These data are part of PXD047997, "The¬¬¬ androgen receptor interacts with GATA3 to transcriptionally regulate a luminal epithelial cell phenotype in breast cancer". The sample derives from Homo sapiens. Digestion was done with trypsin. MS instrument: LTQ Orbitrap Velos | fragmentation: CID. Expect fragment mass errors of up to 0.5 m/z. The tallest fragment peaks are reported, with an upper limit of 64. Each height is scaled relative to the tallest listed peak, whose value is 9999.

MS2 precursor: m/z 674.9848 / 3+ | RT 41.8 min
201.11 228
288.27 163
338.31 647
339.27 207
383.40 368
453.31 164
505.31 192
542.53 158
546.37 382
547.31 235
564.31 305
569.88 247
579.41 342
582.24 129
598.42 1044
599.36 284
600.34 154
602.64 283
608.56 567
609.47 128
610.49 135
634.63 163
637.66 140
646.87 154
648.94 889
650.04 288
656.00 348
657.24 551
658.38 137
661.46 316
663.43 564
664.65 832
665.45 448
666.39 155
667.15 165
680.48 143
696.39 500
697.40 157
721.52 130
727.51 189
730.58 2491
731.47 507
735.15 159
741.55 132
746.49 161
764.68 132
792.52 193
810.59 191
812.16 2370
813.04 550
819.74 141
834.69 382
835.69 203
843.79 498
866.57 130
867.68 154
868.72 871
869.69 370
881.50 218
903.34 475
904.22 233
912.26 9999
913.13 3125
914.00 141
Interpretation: SISLYYTGEKGQNQ[Deamidated]DYR, 0.80 / SISLYYTGEKGQN[Deamidated]QDYR, 0.15
Localization is not certain.
Protein's organism: Homo sapiens
Precursor neutral mass: 2021.933 Da
Peak annotations (best match): 912.26 y15^2; 730.58 y12^2; 812.16 y13^2; 598.42 y10^2; 648.94 y11^2; 868.72 y14^2; 664.65 b12^2; 338.31 y2; 696.39 y5; 546.37 b5-H2O; 569.88 y9^2; 201.11 b2; 881.50 y7; 697.40 y5 13C